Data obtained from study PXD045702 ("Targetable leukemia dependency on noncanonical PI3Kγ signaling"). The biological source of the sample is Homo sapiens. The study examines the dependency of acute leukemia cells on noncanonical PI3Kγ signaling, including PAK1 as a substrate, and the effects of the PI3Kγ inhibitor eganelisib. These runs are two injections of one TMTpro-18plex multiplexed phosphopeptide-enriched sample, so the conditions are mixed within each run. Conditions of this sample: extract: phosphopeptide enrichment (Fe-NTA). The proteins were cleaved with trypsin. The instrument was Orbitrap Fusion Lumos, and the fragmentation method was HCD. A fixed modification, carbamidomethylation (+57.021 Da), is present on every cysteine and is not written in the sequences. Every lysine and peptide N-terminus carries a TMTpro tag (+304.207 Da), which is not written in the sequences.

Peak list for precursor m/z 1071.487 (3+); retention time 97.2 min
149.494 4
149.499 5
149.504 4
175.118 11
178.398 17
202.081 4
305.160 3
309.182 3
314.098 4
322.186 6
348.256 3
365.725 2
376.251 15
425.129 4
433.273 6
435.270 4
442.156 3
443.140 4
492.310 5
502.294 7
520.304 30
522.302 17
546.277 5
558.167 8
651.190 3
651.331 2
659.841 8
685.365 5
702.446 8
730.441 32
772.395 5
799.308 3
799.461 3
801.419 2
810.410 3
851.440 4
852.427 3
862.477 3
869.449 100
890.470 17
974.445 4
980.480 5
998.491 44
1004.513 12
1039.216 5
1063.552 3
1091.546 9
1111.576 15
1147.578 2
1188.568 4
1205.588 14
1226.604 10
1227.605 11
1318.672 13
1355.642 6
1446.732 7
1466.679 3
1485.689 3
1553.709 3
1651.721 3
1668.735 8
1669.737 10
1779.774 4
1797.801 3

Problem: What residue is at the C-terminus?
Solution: R, that is, arginine.

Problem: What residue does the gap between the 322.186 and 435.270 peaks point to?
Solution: The difference is 113.084, which corresponds to leucine or isoleucine (L/I), residue mass 113.084.

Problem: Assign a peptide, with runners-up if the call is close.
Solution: AGSPLCNSNLQDS[Phospho]EEDIEPSYSLFR (confidence 0.99)

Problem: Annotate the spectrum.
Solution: y1 (175.118) | int. NS (202.081) | y2-NH3 (305.160) | y2 (322.186) | a1 (348.256) | b1 (376.251) | b2 (433.273) | y3 (435.270) | a3 (492.310) | b3-H2O (502.294) | b3 (520.304) | y4 (522.302) | y5 (685.365) | a5 (702.446) | b5 (730.441) | y6 (772.395) | y7-H2O (851.440) | y7-NH3 (852.427) | a6 (862.477) | y7 (869.449) | b6 (890.470) | y8-H2O (980.480) | y8 (998.491) | b7 (1004.513) | a8 (1063.552) | b8 (1091.546) | y9 (1111.576) | b9-NH3 (1188.568) | b9 (1205.588) | y10 (1226.604) | y10 M+1 (1227.605) | b10 (1318.672) | y11 (1355.642) | b11 (1446.732) | y12-H2O (1466.679) | y13-H3PO4 (1553.709) | y14-H3PO4 (1668.735) | y14-H3PO4 M+1 (1669.737)

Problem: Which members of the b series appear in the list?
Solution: b1, b2, b3, b5, b6, b7, b8, b9, b10 and b11.

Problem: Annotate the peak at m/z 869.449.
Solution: The ion observed at m/z 869.449 is y7. It represents the last 7 residues (PSYSLFR), charge 1+.

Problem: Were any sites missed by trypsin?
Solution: Count: 0.

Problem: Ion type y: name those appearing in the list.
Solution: y1, y2, y3, y4, y5, y6, y7, y8, y9, y10 and y11.